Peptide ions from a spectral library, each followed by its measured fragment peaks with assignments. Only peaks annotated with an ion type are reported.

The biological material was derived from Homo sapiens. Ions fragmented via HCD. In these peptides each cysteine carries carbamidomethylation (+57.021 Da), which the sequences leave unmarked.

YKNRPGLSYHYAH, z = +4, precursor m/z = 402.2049
136.076; 100 immonium Y
110.072; 52 immonium H
156.077; 45 y1
439.219; 24 y11³⁺ 13C
438.884; 22 y11³⁺
390.179; 18 y3
264.123; 15 y4²⁺
227.115; 13 y2
481.917; 12 y12³⁺ 13C
481.583; 10 y12³⁺
301.130; 9 int YH
425.227; 6 int NRPG
609.319; 5 b10²⁺ 13C
389.169; 5 y6²⁺
608.817; 5 b10²⁺
522.753; 4 y9²⁺
657.824; 4 y11²⁺
450.246; 4 b8-NH3²⁺
372.166; 4 y3-H2O
271.152; 3 int NR
458.755; 3 b8²⁺
899.485; 3 b8-NH3
273.135; 3 int YH-CO
155.082; 3 int PG
209.104; 3 y2-H2O
398.200; 3 prec-NH3⁴⁺ 13C
345.654; 3 y5²⁺
540.786; 3 b9²⁺ 13C
540.287; 3 b9²⁺
398.449; 3 prec-NH3⁴⁺ 13C2
397.951; 3 prec-NH3⁴⁺
531.279; 3 b9-H2O²⁺
Confidence: 0.99

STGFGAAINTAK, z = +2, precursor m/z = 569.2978
129.102; 100 y1-H2O
120.081; 76 immonium F
745.420; 68 y8
147.113; 50 y1
161.092; 47 a2
228.098; 45 b3-H2O
130.086; 40 y1-NH3
189.087; 38 b2
143.081; 36 int AA
177.102; 33 int GF-CO
171.076; 32 b2-H2O
949.507; 32 y10
617.362; 28 y6
433.242; 27 y4
546.324; 18 y5
688.395; 16 y7
205.097; 16 int GF
101.071; 13 int GA-CO
319.198; 13 y3
246.107; 12 b3
892.496; 12 y9
218.149; 10 y2
129.066; 9 int GA
560.294; 9 prec-H2O²⁺
216.098; 8 int NT
Confidence: 0.99